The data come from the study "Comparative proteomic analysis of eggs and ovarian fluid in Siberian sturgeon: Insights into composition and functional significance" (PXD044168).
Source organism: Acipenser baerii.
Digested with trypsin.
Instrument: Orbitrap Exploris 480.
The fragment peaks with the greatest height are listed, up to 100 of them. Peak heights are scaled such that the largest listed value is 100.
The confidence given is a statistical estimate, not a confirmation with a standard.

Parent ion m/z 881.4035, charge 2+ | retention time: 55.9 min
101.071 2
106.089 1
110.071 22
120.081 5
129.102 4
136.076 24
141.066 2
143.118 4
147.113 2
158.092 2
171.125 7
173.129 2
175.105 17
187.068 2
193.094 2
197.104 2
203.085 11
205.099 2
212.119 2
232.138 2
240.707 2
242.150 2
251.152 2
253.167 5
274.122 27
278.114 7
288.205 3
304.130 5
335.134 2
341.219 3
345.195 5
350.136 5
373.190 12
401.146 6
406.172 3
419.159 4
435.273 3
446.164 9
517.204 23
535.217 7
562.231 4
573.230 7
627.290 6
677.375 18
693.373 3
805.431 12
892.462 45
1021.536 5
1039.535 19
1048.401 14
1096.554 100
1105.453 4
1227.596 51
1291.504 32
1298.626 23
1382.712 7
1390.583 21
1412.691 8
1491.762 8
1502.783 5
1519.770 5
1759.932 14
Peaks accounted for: 288.21 is y2+ | 435.27 is y3+ | 677.38 is y6+ | 805.43 is y7+ | 892.46 is y8+ | 1039.54 is y9+ | 1096.55 is y10+ | 1227.60 is y11+ | 1298.63 is y12+ | 1412.69 is y13+ | 350.14 is b3+ | 535.22 is b5+ | 158.09 is y1-NH3+ | 1021.54 is y9-H2O+ | 446.16 is b4-H2O+ | 517.20 is b5-H2O+ | 203.09 is int(AM) | 205.10 is int(GF) | 278.11 is int(YN) | 335.13 is int(GYN) | 406.17 is int(GYNA) | 101.07 is imm. Q | 120.08 is imm. F | 136.08 is imm. Y
Rank 1: EGYNAMGFSQGGQFLR (secure, 99%)
Molecular formula: C77H112N22O24S
Explained intensity: 59%
Cleavages seen: 10 of 15
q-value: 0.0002
Observed mass: 1760.792 Da